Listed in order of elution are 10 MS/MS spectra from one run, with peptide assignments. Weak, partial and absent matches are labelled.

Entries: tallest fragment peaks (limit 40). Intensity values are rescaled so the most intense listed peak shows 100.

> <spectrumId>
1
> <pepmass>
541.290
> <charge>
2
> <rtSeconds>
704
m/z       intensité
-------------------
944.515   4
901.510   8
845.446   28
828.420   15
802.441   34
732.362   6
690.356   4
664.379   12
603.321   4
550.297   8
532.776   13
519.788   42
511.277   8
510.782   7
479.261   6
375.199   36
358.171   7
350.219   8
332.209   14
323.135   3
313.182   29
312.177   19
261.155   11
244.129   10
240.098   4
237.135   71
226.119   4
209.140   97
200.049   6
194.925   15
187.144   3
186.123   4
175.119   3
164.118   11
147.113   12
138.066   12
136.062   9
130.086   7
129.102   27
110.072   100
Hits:
1) HVLEARN(deam)NK | 75%
2) HVLEAR(cit)NNK | 20%
The peaks do not settle the modification site.
Source protein: E3 ubiquitin-protein ligase RBBP6 (RBBP6, Q7Z6E9)
Organism: Homo sapiens
Measured neutral mass: 1080.565 Da
Assigned peaks for the leading candidate: 110.07 is imm. H; 129.10 is y1-H2O; 130.09 is y1-NH3; 147.11 is y1; 209.14 is a2; 237.14 is b2; 244.13 is y2-NH3; 261.16 is y2; 332.21 is b3-H2O; 350.22 is b3; 358.17 is y6-NH3(2+); 479.26 is b4; 532.78 is prec-NH3(2+); 550.30 is b5; 603.32 is y5; 732.36 is y6; 828.42 is y7-NH3; 845.45 is y7; 944.52 is y8

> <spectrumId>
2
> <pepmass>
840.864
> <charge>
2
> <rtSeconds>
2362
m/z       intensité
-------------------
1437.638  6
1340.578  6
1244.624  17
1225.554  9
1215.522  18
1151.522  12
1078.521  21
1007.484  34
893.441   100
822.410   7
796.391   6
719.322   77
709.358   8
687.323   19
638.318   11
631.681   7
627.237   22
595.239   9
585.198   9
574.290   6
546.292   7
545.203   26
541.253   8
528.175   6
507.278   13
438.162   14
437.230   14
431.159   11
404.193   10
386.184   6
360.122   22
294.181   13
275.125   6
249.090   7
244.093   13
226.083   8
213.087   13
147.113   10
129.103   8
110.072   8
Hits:
1) ENPDM(ox)ANPSAMSTTAK | 99%
Theoretical neutral mass: 1679.7131 Da
Matched intensity: 71%
Bond coverage: 11 of 15
Source protein: Sterile alpha motif domain-containing protein 9 (SAMD9, Q5K651)
Organism: Homo sapiens
Measured neutral mass: 1679.713 Da
Order not shown by the fragments: E1-N2, S12-A15
Assigned peaks: 129.10 is y1-H2O; 147.11 is y1; 213.09 is int(PD); 226.08 is b2-H2O; 244.09 is b2; 360.12 is int(PDM(ox)); 431.16 is int(PDM(ox)A); 438.16 is b4-H2O; 507.28 is y5; 545.20 is int(PDM(ox)AN); 585.20 is b5-H2O; 638.32 is y6; 687.32 is y14-CH4SO(2+); 709.36 is y7; 719.32 is y14(2+); 796.39 is y8; 893.44 is y9; 1007.48 is y10; 1078.52 is y11; 1225.55 is y12; 1340.58 is y13; 1437.64 is y14

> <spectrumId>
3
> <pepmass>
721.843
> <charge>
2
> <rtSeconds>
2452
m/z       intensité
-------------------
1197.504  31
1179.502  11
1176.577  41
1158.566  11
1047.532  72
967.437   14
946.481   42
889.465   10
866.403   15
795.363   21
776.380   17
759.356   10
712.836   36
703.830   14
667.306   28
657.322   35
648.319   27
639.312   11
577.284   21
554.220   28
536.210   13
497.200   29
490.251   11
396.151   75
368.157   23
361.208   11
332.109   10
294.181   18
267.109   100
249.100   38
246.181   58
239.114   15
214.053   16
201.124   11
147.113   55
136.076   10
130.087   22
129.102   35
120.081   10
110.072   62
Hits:
1) (carb)-SHQTGIQASEDVK | 90%
Theoretical neutral mass: 1441.6797 Da
Matched intensity: 55%
Bond coverage: 10 of 12
Source protein: Twinfilin-1 (TWF1, Q12792)
Organism: Homo sapiens
Measured neutral mass: 1441.671 Da
Order not shown by the fragments: S1-Q3
Assigned peaks: 110.07 is imm. H; 129.10 is y1-H2O; 130.09 is y1-NH3; 147.11 is y1; 246.18 is y2; 332.11 is int(SED); 361.21 is y3; 490.25 is y4; 577.28 is y5; 648.32 is y6; 667.31 is b6; 712.84 is prec-H2O(2+); 759.36 is y7-NH3; 776.38 is y7; 795.36 is b7; 866.40 is b8; 889.47 is y8; 946.48 is y9; 1047.53 is y10; 1158.57 is y11-NH3; 1179.50 is b11-H2O; 1197.50 is b11

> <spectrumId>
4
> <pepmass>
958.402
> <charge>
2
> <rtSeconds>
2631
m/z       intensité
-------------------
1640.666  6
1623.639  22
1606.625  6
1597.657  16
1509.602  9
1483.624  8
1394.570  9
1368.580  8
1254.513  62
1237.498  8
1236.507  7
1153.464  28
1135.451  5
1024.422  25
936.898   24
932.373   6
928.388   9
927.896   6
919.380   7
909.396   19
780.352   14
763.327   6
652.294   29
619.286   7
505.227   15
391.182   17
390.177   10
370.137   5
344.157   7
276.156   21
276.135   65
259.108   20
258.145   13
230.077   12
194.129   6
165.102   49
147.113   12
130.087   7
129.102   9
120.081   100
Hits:
1) FQNDR(cit)TEDEQFNDEK | 99%
Theoretical neutral mass: 1914.7868 Da
Matched intensity: 70%
Bond coverage: 12 of 14
Source protein: Calcium-binding protein 39 (CAB39, Q9Y376)
Organism: Homo sapiens
Measured neutral mass: 1914.789 Da
Order not shown by the fragments: F1-Q2, D4-R5
Assigned peaks: 120.08 is imm. F; 129.10 is y1-H2O; 130.09 is y1-NH3; 147.11 is y1; 230.08 is int(ND); 258.15 is y2-H2O; 259.11 is b2-NH3; 276.14 is b2; 276.16 is y2; 390.18 is b3; 391.18 is y3; 505.23 is y4; 652.29 is y5; 780.35 is y6; 909.40 is y7; 1024.42 is y8; 1135.45 is y9-H2O; 1153.46 is y9; 1236.51 is y10-H2O; 1254.51 is y10; 1509.60 is y12-NH3

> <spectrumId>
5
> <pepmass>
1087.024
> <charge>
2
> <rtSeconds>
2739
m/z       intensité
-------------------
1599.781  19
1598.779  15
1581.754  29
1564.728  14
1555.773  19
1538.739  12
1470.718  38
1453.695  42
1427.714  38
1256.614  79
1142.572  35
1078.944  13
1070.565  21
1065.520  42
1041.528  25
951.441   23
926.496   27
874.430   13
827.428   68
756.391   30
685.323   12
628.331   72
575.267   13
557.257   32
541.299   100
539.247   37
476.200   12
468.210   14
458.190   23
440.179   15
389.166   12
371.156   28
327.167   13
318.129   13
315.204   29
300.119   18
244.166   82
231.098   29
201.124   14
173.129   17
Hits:
1) TESASVQGR(cit)NTDVAQSPEAPK | 99%
Theoretical neutral mass: 2172.0295 Da
Matched intensity: 74%
Bond coverage: 16 of 20
Source protein: Ribosome-binding protein 1 (RRBP1, Q9P2E9)
Organism: Homo sapiens
Measured neutral mass: 2172.033 Da
Order not shown by the fragments: T1-E2, G8-R9, P17-E18, P20-K21
Assigned peaks: 231.10 is b2; 244.17 is y2; 300.12 is b3-H2O; 315.20 is y3; 318.13 is b3; 371.16 is b4-H2O; 389.17 is b4; 458.19 is b5-H2O; 476.20 is b5; 541.30 is y5; 557.26 is b6-H2O; 575.27 is b6; 628.33 is y6; 685.32 is b7-H2O; 756.39 is y7; 827.43 is y8; 926.50 is y9; 1041.53 is y10; 1142.57 is y11; 1256.61 is y12; 1453.70 is y14-NH3; 1470.72 is y14; 1581.75 is y15-NH3; 1598.78 is y15; 1599.78 is y15 iso1

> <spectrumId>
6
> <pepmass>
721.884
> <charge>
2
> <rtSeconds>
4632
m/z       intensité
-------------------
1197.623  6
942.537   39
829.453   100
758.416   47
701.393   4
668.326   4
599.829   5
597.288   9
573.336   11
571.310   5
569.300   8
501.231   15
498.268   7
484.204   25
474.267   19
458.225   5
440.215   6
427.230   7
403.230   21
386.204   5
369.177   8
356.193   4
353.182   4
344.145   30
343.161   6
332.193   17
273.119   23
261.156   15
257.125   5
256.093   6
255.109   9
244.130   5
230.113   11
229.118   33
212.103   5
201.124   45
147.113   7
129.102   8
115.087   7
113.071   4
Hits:
1) DLDR(cit)IAGQVAAANK | 99%
Theoretical neutral mass: 1441.7525 Da
Matched intensity: 83%
Bond coverage: 12 of 13
Source protein: Small ribosomal subunit protein eS19 (RPS19, P39019)
Organism: Homo sapiens
Measured neutral mass: 1441.753 Da
Order not shown by the fragments: D1-L2
Assigned peaks: 129.10 is y1-H2O; 147.11 is y1; 201.12 is a2; 229.12 is b2; 244.13 is y2-NH3; 257.13 is int(AGQ); 261.16 is y2; 273.12 is int(DR(cit)); 332.19 is y3; 344.15 is b3; 356.19 is int(AGQV); 386.20 is y4-NH3; 403.23 is y4; 474.27 is y5; 484.20 is b4-NH3; 501.23 is b4; 573.34 is y6; 597.29 is b5-NH3; 668.33 is b6-NH3; 701.39 is y7; 758.42 is y8; 829.45 is y9; 942.54 is y10; 1197.62 is y12-NH3

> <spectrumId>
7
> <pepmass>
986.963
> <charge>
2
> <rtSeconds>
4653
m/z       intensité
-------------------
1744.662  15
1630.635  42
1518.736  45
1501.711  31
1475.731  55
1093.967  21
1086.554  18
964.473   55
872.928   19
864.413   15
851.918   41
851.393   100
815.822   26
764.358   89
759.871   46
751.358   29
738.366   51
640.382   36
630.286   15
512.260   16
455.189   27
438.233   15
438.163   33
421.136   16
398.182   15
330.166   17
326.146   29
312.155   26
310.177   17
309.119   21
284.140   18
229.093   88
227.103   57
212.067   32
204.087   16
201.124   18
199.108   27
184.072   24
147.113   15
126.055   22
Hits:
1) NNPEPWNR(cit)LSPNDQYK | 80%
2) NNPEPWN(deam)RLSPNDQYK | 20%
The peaks do not settle the modification site.
Source protein: NADH dehydrogenase [ubiquinone] 1 alpha subcomplex subunit 4-like 2 (NDUFA4L2, Q9NRX3)
Organism: Homo sapiens
Measured neutral mass: 1971.911 Da
Assigned peaks for the leading candidate: 147.11 is y1; 199.11 is int(PE-CO); 201.12 is int(LS); 212.07 is b2-NH3; 227.10 is int(PE); 229.09 is b2; 284.14 is int(PW); 309.12 is b3-NH3; 310.18 is y2; 326.15 is b3; 398.18 is int(PWN); 438.16 is b4-NH3; 438.23 is y3; 455.19 is b4; 751.36 is y12-NH3(2+); 759.87 is y12(2+); 764.36 is y6; 851.39 is y7; 864.41 is y14-NH3(2+); 964.47 is y8; 1501.71 is y12-NH3; 1518.74 is y12

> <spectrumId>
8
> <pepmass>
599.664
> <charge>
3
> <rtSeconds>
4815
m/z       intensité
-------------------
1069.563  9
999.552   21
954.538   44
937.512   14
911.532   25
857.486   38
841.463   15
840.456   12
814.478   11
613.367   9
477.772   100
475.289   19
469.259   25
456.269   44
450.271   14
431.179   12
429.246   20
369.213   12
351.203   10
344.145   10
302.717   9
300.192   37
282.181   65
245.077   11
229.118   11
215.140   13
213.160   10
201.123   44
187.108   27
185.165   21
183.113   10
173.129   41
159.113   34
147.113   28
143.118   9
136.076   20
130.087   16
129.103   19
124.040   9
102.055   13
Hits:
1) LSVISVEDPPQ(deam)RTAGVK | 90%
Theoretical neutral mass: 1795.9680 Da
Matched intensity: 76%
Bond coverage: 7 of 16
Source protein: Electron transfer flavoprotein subunit beta (ETFB, P38117)
Organism: Homo sapiens
Measured neutral mass: 1795.970 Da
Order not shown by the fragments: L1-S2, I4-E7, P10-R12, T13-V16
Assigned peaks: 102.06 is imm. E; 129.10 is y1-H2O; 130.09 is y1-NH3; 147.11 is y1; 159.11 is int(SV-CO); 173.13 is a2; 183.11 is b2-H2O; 185.17 is int(VI-CO); 187.11 is int(SV); 201.12 is b2; 213.16 is int(VI); 229.12 is int(VE); 245.08 is int(ED); 282.18 is b3-H2O; 300.19 is b3; 344.15 is int(VED); 429.25 is y8(2+); 431.18 is int(SVED); 469.26 is y9-NH3(2+); 475.29 is y5; 477.77 is y9(2+); 840.46 is y8-NH3; 857.49 is y8; 937.51 is y9-NH3; 954.54 is y9; 1069.56 is y10

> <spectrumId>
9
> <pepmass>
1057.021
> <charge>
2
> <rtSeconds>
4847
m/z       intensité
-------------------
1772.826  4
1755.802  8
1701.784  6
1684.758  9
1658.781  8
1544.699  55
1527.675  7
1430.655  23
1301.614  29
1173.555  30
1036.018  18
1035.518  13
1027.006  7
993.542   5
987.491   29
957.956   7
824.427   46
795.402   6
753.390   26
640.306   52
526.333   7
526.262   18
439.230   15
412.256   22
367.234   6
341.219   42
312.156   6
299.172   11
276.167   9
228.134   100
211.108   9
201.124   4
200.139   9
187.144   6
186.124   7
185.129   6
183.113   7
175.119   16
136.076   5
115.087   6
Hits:
1) LNIAR(cit)NEQDAYAINSYTR | 99%
Theoretical neutral mass: 2112.0236 Da
Matched intensity: 85%
Bond coverage: 15 of 17
Source protein: Acetyl-CoA acetyltransferase, mitochondrial (ACAT1, P24752)
Organism: Homo sapiens
Measured neutral mass: 2112.027 Da
Order not shown by the fragments: L1-N2, D9-A10
Assigned peaks: 136.08 is imm. Y; 175.12 is y1; 185.13 is int(IA); 200.14 is a2; 211.11 is b2-NH3; 228.13 is b2; 276.17 is y2; 299.17 is int(NIA); 341.22 is b3; 412.26 is b4; 439.23 is y3; 526.26 is y4; 640.31 is y5; 753.39 is y6; 795.40 is b7-NH3; 824.43 is y7; 987.49 is y8; 1173.56 is y10; 1301.61 is y11; 1430.66 is y12; 1527.68 is y13-NH3; 1544.70 is y13; 1684.76 is y14-NH3; 1701.78 is y14; 1755.80 is y15-NH3; 1772.83 is y15

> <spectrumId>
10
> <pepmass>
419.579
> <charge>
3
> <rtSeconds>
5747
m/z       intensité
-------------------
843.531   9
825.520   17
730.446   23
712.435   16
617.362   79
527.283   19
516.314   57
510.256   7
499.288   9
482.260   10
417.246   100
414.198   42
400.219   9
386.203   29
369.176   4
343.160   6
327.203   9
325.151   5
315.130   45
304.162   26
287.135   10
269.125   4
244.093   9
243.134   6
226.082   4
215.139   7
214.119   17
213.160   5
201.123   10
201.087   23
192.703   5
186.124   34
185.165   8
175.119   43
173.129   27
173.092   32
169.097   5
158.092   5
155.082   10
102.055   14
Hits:
1) AENVLLTVLER | 99%
Theoretical neutral mass: 1255.7136 Da
Matched intensity: 95%
Bond coverage: 9 of 10
Source protein: Protein mab-21-like 4 (MAB21L4, Q08AI8)
Organism: Homo sapiens
Measured neutral mass: 1255.715 Da
Order not shown by the fragments: A1-E2
Assigned peaks: 102.06 is imm. E; 158.09 is y1-NH3; 173.09 is a2; 173.13 is int(TV-CO); 175.12 is y1; 185.17 is int(VL-CO); 186.12 is int(NV-CO); 201.09 is b2; 201.12 is int(TV); 213.16 is int(VL); 214.12 is int(NV); 215.14 is int(LT); 226.08 is int(EN-H2O); 243.13 is int(LE); 244.09 is int(EN); 287.14 is a3; 304.16 is y2; 315.13 is b3; 325.15 is int(ENV-H2O); 327.20 is int(NVL); 343.16 is int(ENV); 386.20 is a4; 400.22 is y3-NH3; 414.20 is b4; 417.25 is y3; 499.29 is y4-NH3; 510.26 is b5-NH3; 516.31 is y4; 527.28 is b5; 617.36 is y5; 712.44 is y6-H2O; 730.45 is y6; 825.52 is y7-H2O; 843.53 is y7

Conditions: The analysed material came from Homo sapiens. The proteins had been digested by trypsin. Fragmentation mode: HCD.